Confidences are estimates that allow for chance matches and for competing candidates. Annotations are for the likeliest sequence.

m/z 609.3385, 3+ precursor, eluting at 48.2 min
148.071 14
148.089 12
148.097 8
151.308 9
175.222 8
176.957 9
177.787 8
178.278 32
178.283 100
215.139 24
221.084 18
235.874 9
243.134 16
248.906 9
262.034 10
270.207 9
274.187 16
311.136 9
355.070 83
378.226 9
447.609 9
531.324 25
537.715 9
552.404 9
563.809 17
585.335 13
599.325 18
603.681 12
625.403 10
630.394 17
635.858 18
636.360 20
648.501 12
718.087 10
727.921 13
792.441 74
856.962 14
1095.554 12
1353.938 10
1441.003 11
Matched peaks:
| m/z | ion |
|---|---|
| 274.187 | y2 |
| 585.335 | y10++ |
| 635.858 | y11++ |
| 727.921 | y13++ |
| 792.441 | y14++ |
| 856.962 | y15++ |
| 243.134 | b2 |
| 215.139 | a2 |
| 636.360 | y11++ isotope |
Call: LEEALTSREPVVIDVR
Probability: 90%
Formula: C79H136N22O27
Monoisotopic mass: 1824.9945 Da
Cleavages seen: 6 of 15
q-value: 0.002
Protein: Acetolactate synthase large subunit (ilvB, P37251)
Protein positions: 534-549
Protein's organism: Bacillus subtilis
Residues whose order the peaks leave open: A4-L5, S7-D14, V15-R16

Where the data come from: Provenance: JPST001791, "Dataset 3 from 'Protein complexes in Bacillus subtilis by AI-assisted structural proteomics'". Sampled organism(s): Bacillus subtilis subsp. subtilis str. 168. Conditions of this sample: strain: 168; material: cells, soluble proteome; treatment: in-cell crosslinking with DSSO; extract: crosslinked peptides enriched by cation exchange and size exclusion chromatography. Cleaved with trypsin. Note that the instrument was Orbitrap Fusion Lumos.